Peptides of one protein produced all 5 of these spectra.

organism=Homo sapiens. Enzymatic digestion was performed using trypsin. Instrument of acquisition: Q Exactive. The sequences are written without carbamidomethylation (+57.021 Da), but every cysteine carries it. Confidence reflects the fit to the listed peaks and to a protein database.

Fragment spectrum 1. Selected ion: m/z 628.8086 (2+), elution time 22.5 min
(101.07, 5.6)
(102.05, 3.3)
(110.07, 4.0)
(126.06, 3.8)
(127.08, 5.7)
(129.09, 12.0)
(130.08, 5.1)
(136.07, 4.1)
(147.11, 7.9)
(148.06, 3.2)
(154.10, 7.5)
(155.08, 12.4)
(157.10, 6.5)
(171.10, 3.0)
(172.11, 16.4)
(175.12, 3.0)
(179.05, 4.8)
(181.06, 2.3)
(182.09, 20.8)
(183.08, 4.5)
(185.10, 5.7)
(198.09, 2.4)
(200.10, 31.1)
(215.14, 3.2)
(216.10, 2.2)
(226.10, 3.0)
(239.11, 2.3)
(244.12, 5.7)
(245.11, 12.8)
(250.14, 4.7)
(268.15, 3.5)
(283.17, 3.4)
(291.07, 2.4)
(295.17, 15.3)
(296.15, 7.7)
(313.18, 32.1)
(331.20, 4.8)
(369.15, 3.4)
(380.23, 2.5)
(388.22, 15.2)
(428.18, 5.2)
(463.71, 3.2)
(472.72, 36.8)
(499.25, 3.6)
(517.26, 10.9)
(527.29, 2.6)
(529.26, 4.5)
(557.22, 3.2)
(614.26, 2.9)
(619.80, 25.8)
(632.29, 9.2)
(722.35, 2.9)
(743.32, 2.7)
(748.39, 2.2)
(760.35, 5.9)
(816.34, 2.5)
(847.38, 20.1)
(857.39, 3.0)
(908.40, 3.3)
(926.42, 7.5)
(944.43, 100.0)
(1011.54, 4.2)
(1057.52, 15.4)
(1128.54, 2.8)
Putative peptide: QALPSQDEGPSK
Est. probability: 99%
Other candidates: none in contention
Fragment matches:
(101.07, 5.6) a1
(102.05, 3.3) E immonium
(110.07, 4.0) ?
(126.06, 3.8) ?
(127.08, 5.7) ?
(129.09, 12.0) ?
(130.08, 5.1) ?
(136.07, 4.1) ?
(147.11, 7.9) ?
(148.06, 3.2) ?
(154.10, 7.5) ?
(155.08, 12.4) internal GP
(157.10, 6.5) ?
(171.10, 3.0) ?
(172.11, 16.4) a2
(175.12, 3.0) ?
(179.05, 4.8) ?
(181.06, 2.3) ?
(182.09, 20.8) b2-H2O
(183.08, 4.5) ?
(185.10, 5.7) ?
(198.09, 2.4) ?
(200.10, 31.1) b2
(215.14, 3.2) ?
(216.10, 2.2) internal SQ
(226.10, 3.0) ?
(239.11, 2.3) ?
(244.12, 5.7) ?
(245.11, 12.8) ?
(250.14, 4.7) ?
(268.15, 3.5) ?
(283.17, 3.4) ?
(291.07, 2.4) ?
(295.17, 15.3) ?
(296.15, 7.7) ?
(313.18, 32.1) b3
(331.20, 4.8) y3
(369.15, 3.4) ?
(380.23, 2.5) ?
(388.22, 15.2) y4
(428.18, 5.2) internal PSQD
(463.71, 3.2) y9-H2O++
(472.72, 36.8) y9++
(499.25, 3.6) y5-H2O
(517.26, 10.9) y5
(527.29, 2.6) ?
(529.26, 4.5) y10++
(557.22, 3.2) internal PSQDE
(614.26, 2.9) ?
(619.80, 25.8) parent-H2O++
(632.29, 9.2) y6
(722.35, 2.9) b7-H2O
(743.32, 2.7) y7-NH3
(748.39, 2.2) ?
(760.35, 5.9) y7
(816.34, 2.5) ?
(847.38, 20.1) y8
(857.39, 3.0) ?
(908.40, 3.3) b9-H2O
(926.42, 7.5) b9
(944.43, 100.0) y9
(1011.54, 4.2) ?
(1057.52, 15.4) y10
(1128.54, 2.8) y11

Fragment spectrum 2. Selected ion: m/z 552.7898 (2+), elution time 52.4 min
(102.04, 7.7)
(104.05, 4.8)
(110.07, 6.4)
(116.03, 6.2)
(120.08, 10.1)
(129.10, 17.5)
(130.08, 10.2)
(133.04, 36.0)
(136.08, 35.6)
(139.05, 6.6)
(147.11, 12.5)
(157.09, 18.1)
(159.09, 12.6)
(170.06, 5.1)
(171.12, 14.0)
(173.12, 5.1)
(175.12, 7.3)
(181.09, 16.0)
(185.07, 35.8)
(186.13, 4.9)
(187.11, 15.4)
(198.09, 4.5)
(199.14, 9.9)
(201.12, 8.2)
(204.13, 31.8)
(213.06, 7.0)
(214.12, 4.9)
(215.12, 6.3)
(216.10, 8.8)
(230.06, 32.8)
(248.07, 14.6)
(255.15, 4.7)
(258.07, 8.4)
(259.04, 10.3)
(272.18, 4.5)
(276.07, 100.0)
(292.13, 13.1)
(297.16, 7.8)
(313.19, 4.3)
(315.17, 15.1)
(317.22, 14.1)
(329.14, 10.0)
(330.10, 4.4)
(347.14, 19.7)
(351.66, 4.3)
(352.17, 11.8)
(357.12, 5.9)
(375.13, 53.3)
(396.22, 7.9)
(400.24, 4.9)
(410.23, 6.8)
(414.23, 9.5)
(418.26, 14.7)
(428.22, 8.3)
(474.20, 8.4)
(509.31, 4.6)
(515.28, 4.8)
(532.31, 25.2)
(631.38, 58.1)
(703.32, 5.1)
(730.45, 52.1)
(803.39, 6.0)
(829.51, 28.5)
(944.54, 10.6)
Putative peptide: CDVVVNTLGK
Est. probability: 99%
Other candidates: none in contention
Fragment matches:
(102.04, 7.7) ?
(104.05, 4.8) ?
(110.07, 6.4) ?
(116.03, 6.2) ?
(120.08, 10.1) ?
(129.10, 17.5) ?
(130.08, 10.2) ?
(133.04, 36.0) a1
(136.08, 35.6) ?
(139.05, 6.6) ?
(147.11, 12.5) ?
(157.09, 18.1) ?
(159.09, 12.6) ?
(170.06, 5.1) ?
(171.12, 14.0) ?
(173.12, 5.1) ?
(175.12, 7.3) ?
(181.09, 16.0) ?
(185.07, 35.8) ?
(186.13, 4.9) ?
(187.11, 15.4) y2-NH3
(198.09, 4.5) ?
(199.14, 9.9) ?
(201.12, 8.2) ?
(204.13, 31.8) ?
(213.06, 7.0) ?
(214.12, 4.9) ?
(215.12, 6.3) ?
(216.10, 8.8) ?
(230.06, 32.8) ?
(248.07, 14.6) a2
(255.15, 4.7) ?
(258.07, 8.4) ?
(259.04, 10.3) ?
(272.18, 4.5) ?
(276.07, 100.0) b2
(292.13, 13.1) ?
(297.16, 7.8) internal VNT-H2O
(313.19, 4.3) internal VVN
(315.17, 15.1) internal VNT
(317.22, 14.1) y3
(329.14, 10.0) ?
(330.10, 4.4) ?
(347.14, 19.7) a3
(351.66, 4.3) ?
(352.17, 11.8) ?
(357.12, 5.9) b3-H2O
(375.13, 53.3) b3
(396.22, 7.9) ?
(400.24, 4.9) ?
(410.23, 6.8) ?
(414.23, 9.5) internal VVNT
(418.26, 14.7) y4
(428.22, 8.3) ?
(474.20, 8.4) b4
(509.31, 4.6) ?
(515.28, 4.8) y5-NH3
(532.31, 25.2) y5
(631.38, 58.1) y6
(703.32, 5.1) ?
(730.45, 52.1) y7
(803.39, 6.0) ?
(829.51, 28.5) y8
(944.54, 10.6) y9

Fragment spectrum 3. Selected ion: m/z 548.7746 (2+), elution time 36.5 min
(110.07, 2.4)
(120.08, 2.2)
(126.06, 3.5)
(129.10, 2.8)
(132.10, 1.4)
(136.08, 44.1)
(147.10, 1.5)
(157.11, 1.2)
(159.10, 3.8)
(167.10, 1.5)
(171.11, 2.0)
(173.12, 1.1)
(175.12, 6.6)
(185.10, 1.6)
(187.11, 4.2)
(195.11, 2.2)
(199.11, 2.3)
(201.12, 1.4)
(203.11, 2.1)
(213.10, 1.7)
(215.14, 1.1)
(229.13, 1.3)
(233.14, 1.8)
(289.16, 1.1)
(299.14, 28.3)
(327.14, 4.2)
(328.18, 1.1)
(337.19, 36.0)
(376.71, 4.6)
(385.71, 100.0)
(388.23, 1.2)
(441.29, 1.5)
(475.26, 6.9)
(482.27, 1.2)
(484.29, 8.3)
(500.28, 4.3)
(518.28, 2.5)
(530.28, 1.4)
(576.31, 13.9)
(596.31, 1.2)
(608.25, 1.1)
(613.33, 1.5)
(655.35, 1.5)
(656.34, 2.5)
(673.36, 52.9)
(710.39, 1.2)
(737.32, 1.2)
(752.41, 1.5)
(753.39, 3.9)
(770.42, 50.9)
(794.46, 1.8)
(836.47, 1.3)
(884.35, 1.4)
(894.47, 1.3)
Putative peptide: YYPPTSVNR
Est. probability: 99%
Other candidates: none in contention
Fragment matches:
(110.07, 2.4) ?
(120.08, 2.2) ?
(126.06, 3.5) ?
(129.10, 2.8) ?
(132.10, 1.4) ?
(136.08, 44.1) Y immonium
(147.10, 1.5) ?
(157.11, 1.2) y1-H2O
(159.10, 3.8) ?
(167.10, 1.5) ?
(171.11, 2.0) ?
(173.12, 1.1) ?
(175.12, 6.6) y1
(185.10, 1.6) ?
(187.11, 4.2) ?
(195.11, 2.2) ?
(199.11, 2.3) internal PT
(201.12, 1.4) ?
(203.11, 2.1) ?
(213.10, 1.7) ?
(215.14, 1.1) ?
(229.13, 1.3) y4-H2O++
(233.14, 1.8) ?
(289.16, 1.1) y2
(299.14, 28.3) a2
(327.14, 4.2) ?
(328.18, 1.1) y6-H2O++
(337.19, 36.0) y6++
(376.71, 4.6) y7-H2O++
(385.71, 100.0) y7++
(388.23, 1.2) y3
(441.29, 1.5) ?
(475.26, 6.9) y4
(482.27, 1.2) ?
(484.29, 8.3) ?
(500.28, 4.3) ?
(518.28, 2.5) ?
(530.28, 1.4) ?
(576.31, 13.9) y5
(596.31, 1.2) ?
(608.25, 1.1) ?
(613.33, 1.5) ?
(655.35, 1.5) y6-H2O
(656.34, 2.5) y6-NH3
(673.36, 52.9) y6
(710.39, 1.2) ?
(737.32, 1.2) ?
(752.41, 1.5) y7-H2O
(753.39, 3.9) y7-NH3
(770.42, 50.9) y7
(794.46, 1.8) ?
(836.47, 1.3) ?
(884.35, 1.4) ?
(894.47, 1.3) ?

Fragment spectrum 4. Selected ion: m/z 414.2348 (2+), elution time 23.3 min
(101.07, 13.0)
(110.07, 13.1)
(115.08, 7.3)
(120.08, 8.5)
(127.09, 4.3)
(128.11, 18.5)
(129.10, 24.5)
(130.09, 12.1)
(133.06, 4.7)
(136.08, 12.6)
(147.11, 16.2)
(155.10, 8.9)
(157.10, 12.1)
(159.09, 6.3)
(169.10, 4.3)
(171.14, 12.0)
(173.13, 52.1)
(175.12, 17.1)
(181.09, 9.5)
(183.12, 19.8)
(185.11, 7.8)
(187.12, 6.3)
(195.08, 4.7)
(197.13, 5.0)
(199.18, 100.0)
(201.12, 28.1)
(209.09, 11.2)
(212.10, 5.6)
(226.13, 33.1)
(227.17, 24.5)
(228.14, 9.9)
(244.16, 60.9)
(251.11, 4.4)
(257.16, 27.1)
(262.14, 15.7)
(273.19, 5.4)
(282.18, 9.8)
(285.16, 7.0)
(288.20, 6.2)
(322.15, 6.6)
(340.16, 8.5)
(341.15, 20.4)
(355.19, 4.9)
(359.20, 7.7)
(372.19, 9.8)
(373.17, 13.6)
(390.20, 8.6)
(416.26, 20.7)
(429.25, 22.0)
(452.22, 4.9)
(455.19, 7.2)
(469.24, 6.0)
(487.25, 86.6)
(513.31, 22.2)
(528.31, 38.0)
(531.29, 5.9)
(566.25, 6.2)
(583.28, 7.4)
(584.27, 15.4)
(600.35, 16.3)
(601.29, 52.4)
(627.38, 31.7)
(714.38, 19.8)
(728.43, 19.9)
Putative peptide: LLNPQDK
Est. probability: 99%
Other candidates: none in contention
Fragment matches:
(101.07, 13.0) ?
(110.07, 13.1) ?
(115.08, 7.3) ?
(120.08, 8.5) ?
(127.09, 4.3) ?
(128.11, 18.5) ?
(129.10, 24.5) ?
(130.09, 12.1) y1-NH3
(133.06, 4.7) ?
(136.08, 12.6) ?
(147.11, 16.2) y1
(155.10, 8.9) ?
(157.10, 12.1) ?
(159.09, 6.3) ?
(169.10, 4.3) ?
(171.14, 12.0) ?
(173.13, 52.1) ?
(175.12, 17.1) ?
(181.09, 9.5) ?
(183.12, 19.8) ?
(185.11, 7.8) ?
(187.12, 6.3) ?
(195.08, 4.7) ?
(197.13, 5.0) ?
(199.18, 100.0) ?
(201.12, 28.1) ?
(209.09, 11.2) ?
(212.10, 5.6) ?
(226.13, 33.1) ?
(227.17, 24.5) b2
(228.14, 9.9) ?
(244.16, 60.9) ?
(251.11, 4.4) ?
(257.16, 27.1) ?
(262.14, 15.7) y2
(273.19, 5.4) ?
(282.18, 9.8) ?
(285.16, 7.0) ?
(288.20, 6.2) ?
(322.15, 6.6) ?
(340.16, 8.5) internal NPQ
(341.15, 20.4) ?
(355.19, 4.9) ?
(359.20, 7.7) ?
(372.19, 9.8) y3-H2O
(373.17, 13.6) y3-NH3
(390.20, 8.6) y3
(416.26, 20.7) ?
(429.25, 22.0) ?
(452.22, 4.9) ?
(455.19, 7.2) internal NPQD
(469.24, 6.0) y4-H2O
(487.25, 86.6) y4
(513.31, 22.2) ?
(528.31, 38.0) ?
(531.29, 5.9) ?
(566.25, 6.2) ?
(583.28, 7.4) y5-H2O
(584.27, 15.4) y5-NH3
(600.35, 16.3) ?
(601.29, 52.4) y5
(627.38, 31.7) ?
(714.38, 19.8) y6
(728.43, 19.9) ?

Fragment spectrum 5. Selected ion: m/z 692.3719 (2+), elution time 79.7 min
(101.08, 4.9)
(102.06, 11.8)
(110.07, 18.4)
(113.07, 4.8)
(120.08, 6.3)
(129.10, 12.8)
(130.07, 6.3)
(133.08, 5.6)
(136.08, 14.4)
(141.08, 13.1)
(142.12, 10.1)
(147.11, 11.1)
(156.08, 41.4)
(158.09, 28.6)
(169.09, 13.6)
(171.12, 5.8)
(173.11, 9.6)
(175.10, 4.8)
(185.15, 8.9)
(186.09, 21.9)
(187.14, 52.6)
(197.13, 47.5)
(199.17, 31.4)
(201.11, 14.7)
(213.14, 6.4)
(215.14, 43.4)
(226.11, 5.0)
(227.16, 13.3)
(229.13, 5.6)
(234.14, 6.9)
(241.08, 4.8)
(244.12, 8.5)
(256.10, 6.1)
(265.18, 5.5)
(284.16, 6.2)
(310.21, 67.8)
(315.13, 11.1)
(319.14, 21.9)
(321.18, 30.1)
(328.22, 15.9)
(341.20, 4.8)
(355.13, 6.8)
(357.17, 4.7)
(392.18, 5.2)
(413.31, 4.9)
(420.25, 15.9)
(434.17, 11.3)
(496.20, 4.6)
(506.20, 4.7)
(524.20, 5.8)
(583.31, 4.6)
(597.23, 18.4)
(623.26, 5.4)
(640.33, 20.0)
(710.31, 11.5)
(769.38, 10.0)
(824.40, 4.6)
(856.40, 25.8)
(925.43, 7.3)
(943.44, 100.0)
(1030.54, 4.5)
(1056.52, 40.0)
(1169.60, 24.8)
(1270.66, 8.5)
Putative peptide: ITLISSEGYVSSK
Est. probability: 99%
Other candidates: none in contention
Fragment matches:
(101.08, 4.9) ?
(102.06, 11.8) E immonium
(110.07, 18.4) ?
(113.07, 4.8) ?
(120.08, 6.3) ?
(129.10, 12.8) ?
(130.07, 6.3) ?
(133.08, 5.6) ?
(136.08, 14.4) Y immonium
(141.08, 13.1) ?
(142.12, 10.1) ?
(147.11, 11.1) ?
(156.08, 41.4) ?
(158.09, 28.6) ?
(169.09, 13.6) ?
(171.12, 5.8) ?
(173.11, 9.6) ?
(175.10, 4.8) ?
(185.15, 8.9) ?
(186.09, 21.9) ?
(187.14, 52.6) ?
(197.13, 47.5) b2-H2O
(199.17, 31.4) ?
(201.11, 14.7) ?
(213.14, 6.4) ?
(215.14, 43.4) b2
(226.11, 5.0) ?
(227.16, 13.3) ?
(229.13, 5.6) ?
(234.14, 6.9) y2
(241.08, 4.8) ?
(244.12, 8.5) ?
(256.10, 6.1) ?
(265.18, 5.5) ?
(284.16, 6.2) ?
(310.21, 67.8) b3-H2O
(315.13, 11.1) ?
(319.14, 21.9) ?
(321.18, 30.1) y3
(328.22, 15.9) b3
(341.20, 4.8) ?
(355.13, 6.8) ?
(357.17, 4.7) ?
(392.18, 5.2) ?
(413.31, 4.9) ?
(420.25, 15.9) y4
(434.17, 11.3) ?
(496.20, 4.6) ?
(506.20, 4.7) ?
(524.20, 5.8) ?
(583.31, 4.6) y5
(597.23, 18.4) ?
(623.26, 5.4) ?
(640.33, 20.0) y6
(710.31, 11.5) ?
(769.38, 10.0) y7
(824.40, 4.6) ?
(856.40, 25.8) y8
(925.43, 7.3) y9-H2O
(943.44, 100.0) y9
(1030.54, 4.5) ?
(1056.52, 40.0) y10
(1169.60, 24.8) y11
(1270.66, 8.5) y12

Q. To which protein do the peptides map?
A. Polymeric immunoglobulin receptor (PIGR, P01833).

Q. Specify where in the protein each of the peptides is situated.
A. YYPPTSVNR (41-49), ITLISSEGYVSSK (65-77), CDVVVNTLGK (279-288), LLNPQDK (298-304), QALPSQDEGPSK (504-515).

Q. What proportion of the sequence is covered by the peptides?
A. They cover 7% of the protein, 51 of its 764 residues.